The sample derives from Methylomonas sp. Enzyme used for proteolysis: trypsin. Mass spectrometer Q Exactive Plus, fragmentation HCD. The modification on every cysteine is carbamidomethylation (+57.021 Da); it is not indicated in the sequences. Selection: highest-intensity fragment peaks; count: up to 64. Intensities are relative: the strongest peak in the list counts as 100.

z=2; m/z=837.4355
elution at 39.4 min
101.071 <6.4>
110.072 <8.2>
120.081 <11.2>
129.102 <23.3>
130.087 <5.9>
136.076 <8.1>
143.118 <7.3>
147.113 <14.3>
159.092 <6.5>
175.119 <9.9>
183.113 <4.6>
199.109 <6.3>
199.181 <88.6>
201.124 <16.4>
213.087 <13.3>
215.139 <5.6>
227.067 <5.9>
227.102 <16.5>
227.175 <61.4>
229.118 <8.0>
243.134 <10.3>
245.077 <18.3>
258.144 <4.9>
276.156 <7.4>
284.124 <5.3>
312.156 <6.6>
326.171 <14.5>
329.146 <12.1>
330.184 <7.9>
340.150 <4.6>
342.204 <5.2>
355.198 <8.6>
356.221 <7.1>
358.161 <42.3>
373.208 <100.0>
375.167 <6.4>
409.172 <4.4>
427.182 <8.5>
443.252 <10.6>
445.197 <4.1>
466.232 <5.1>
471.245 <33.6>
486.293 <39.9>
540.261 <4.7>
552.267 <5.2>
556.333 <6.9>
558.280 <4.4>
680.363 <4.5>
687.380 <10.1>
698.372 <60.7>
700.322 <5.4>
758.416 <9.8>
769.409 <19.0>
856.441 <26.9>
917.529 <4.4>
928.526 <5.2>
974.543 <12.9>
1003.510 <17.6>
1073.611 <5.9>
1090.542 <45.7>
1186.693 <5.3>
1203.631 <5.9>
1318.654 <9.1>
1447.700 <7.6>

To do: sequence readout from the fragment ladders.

The neutral mass of the precursor (m/z 837.4355, 2+) is 1672.856 Da.

Start at 19.018 (water plus a proton) and follow the y series from the C-terminus:
y1 147.113: +128.095 = K
y2 276.156: +129.043 = E
y3 373.208: +97.052 = P
y4 486.293: +113.085 = L/I
y6 698.372: +212.079 = a gap that may be D + P (this step gives no order)
y7 769.409: +71.037 = A
y8 856.441: +87.032 = S
y9 1003.510: +147.069 = F
y10 1090.542: +87.032 = S
y11 1203.631: +113.089 = L/I
y12 1318.654: +115.023 = D
y13 1447.700: +129.046 = E
What is left from the last y ion to MH+: 226.16 = tentatively L/I + L/I

Take a proton (1.007) as the start and read the b series from the N-terminus:
b2 227.175: +226.168 = tentatively L/I + L/I
b3 356.221: +129.046 = E
b4 471.245: +115.024 = D

Combined: [gap 226.168]EDLSFSA[gap 212.079]LPEK. These steps give only the mass of each gap. L is written for L/I.

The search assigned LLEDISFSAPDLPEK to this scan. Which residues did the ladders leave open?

LL accounts for the 226.168 gap (calc. 226.168).
PD accounts for the 212.079 gap (calc. 212.080).
Its calculated mass is 1672.856 Da, and the precursor gives 1672.856.

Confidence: 0.99
Peaks accounted for: imm. F 120.081, y1-H2O 129.102, y1-NH3 130.087, y1 147.113, int IS-H2O 183.113, int PE-CO 199.109, a2 199.181, int IS 201.124, int PD 213.087, int LE-CO 215.139, int ED-H2O 227.067, int PE 227.102, b2 227.175, int DI 229.118, int LE 243.134, int ED 245.077, y2-H2O 258.144, y2 276.156, int APD 284.124, int PDL 326.171, int LED-H2O 340.150, y3-H2O 355.198, b3 356.221, int LED 358.161, y3 373.208, a4 443.252, b4 471.245, y4 486.293, int PDLPE 552.267, y6-H2O 680.363, y6 698.372, y7 769.409, y8 856.441, y9 1003.510, y10 1090.542, y11 1203.631, y12 1318.654, y13 1447.700